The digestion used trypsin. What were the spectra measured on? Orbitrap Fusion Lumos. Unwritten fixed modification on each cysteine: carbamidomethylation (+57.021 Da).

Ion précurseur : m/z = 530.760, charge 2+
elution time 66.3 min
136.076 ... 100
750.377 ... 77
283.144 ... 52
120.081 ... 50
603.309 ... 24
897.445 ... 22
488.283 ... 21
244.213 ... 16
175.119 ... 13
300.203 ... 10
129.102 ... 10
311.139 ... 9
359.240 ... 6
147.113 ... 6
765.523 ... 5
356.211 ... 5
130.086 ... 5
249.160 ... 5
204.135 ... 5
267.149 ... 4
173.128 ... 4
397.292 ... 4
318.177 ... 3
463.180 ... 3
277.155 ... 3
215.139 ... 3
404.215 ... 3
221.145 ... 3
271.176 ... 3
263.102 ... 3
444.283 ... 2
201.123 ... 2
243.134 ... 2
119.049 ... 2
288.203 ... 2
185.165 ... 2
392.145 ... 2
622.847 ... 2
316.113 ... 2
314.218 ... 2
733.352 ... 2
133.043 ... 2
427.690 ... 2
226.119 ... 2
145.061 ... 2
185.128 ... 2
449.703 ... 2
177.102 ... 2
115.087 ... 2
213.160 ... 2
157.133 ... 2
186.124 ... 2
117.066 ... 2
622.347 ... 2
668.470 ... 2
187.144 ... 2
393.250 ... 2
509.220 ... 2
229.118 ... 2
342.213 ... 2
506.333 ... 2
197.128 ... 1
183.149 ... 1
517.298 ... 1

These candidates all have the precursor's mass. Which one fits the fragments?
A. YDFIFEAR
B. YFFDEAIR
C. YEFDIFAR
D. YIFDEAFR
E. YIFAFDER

Candidate B, YFFDEAIR. Counting the matched b and y ions gives 3 for A, 8 for B, 2 for C, 3 for D and 3 for E.

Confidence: 99%
Peak labels: 175.119 = y1; 288.203 = y2; 359.240 = y3; 488.283 = y4; 603.309 = y5; 750.377 = y6; 897.445 = y7; 311.139 = b2; 271.176 = y2-NH3; 342.213 = y3-NH3; 733.352 = y6-NH3; 283.144 = a2; 157.133 = internal AI-CO; 185.128 = internal AI; 263.102 = internal FD; 316.113 = internal DEA; 392.145 = internal FDE; 463.180 = internal FDEA; 120.081 = Imm-F; 136.076 = Imm-Y